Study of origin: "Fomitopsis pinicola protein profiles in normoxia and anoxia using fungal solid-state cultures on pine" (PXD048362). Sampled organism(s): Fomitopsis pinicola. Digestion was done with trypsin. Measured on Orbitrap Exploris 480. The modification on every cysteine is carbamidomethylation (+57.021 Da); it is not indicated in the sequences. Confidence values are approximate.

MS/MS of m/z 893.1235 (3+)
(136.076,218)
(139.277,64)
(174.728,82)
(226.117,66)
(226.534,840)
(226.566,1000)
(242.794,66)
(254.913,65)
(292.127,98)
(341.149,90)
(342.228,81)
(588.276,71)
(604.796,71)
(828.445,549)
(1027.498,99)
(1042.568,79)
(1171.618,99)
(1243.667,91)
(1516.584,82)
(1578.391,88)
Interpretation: SGVESAGGSVTIYQVAETLPQDVLEK
Conf.: weak
Measured neutral mass: 2676.349 Da
Fragment assignments:
828.445	y7
1042.568	y9
1171.618	y10
226.117	b3-18
1027.498	b12-18
136.076	imm Y